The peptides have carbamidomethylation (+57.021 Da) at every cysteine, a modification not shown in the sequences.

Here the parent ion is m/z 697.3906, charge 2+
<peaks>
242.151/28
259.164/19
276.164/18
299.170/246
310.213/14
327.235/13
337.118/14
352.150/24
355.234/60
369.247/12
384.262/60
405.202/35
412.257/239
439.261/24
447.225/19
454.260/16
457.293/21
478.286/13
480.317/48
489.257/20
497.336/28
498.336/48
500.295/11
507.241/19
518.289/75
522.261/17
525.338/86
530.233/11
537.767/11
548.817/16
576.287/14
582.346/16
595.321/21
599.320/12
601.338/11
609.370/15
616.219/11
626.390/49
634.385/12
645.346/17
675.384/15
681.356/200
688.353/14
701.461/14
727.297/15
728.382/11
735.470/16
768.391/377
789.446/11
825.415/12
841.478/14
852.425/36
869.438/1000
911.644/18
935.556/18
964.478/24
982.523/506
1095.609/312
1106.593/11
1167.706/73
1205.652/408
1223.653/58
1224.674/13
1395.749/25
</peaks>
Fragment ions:
mz,ion
276.164,y2
405.202,y3
518.289,y4
681.356,y5
768.391,y6
869.438,y7
982.523,y8
1095.609,y9
1223.653,y10
299.170,b3
412.257,b4
525.338,b5
626.390,b6
852.425,y7-NH3
1205.652,y10-H2O
609.370,b6-NH3
384.262,a4
242.151,internal-IQ
352.150,internal-TSY
355.234,internal-IQL
507.241,internal-YIET
Rank 1: GIQLITSYIETR
Certainty: confident, 99%
Formula: C62H104N16O20; Monoisotopic mass: 1392.7613 Da; Mass error: +3.8 ppm; Backbone bonds with an ion: 9 of 11; Protein's organism: Flavobacterium johnsoniae; Residues whose order the peaks leave open: G1-I2, T11-R12

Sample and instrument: This one is from Flavobacterium johnsoniae. Cleavage enzyme: trypsin. Analysis was carried out on timsTOF Pro.